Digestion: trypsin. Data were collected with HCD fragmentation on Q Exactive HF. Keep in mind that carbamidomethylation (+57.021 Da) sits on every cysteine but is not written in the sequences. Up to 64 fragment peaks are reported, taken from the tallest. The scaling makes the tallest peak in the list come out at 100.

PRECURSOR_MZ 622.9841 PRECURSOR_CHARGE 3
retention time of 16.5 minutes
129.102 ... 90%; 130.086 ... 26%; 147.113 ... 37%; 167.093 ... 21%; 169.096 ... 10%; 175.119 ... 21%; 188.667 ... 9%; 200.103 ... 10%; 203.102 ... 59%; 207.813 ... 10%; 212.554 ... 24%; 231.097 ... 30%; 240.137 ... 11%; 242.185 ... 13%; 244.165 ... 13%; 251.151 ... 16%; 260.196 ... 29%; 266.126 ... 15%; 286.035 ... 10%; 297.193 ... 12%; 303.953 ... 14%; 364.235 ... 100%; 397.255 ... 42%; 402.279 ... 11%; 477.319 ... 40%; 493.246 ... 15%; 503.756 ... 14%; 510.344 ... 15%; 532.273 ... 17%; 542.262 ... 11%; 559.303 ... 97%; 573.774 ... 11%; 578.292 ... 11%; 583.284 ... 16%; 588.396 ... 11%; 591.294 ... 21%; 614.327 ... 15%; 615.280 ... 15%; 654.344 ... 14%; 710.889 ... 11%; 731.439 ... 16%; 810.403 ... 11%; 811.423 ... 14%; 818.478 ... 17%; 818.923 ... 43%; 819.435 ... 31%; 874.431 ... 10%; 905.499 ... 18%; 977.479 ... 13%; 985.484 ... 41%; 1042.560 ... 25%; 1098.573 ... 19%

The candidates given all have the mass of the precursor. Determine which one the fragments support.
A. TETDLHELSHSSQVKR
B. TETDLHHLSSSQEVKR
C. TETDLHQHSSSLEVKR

Result: C, TETDLHQHSSSLEVKR. b and y ions with a match: 6 for A, 6 for B and 10 for C.

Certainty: 99%
Interpreted peaks: 175.119 = y1; 402.279 = y3; 731.439 = y6; 818.478 = y7; 905.499 = y8; 1042.560 = y9; 654.344 = y11^2; 710.889 = y12^2; 818.923 = y14^2; 231.097 = b2; 810.403 = y14-NH3^2; 874.431 = y15-H2O^2; 203.102 = a2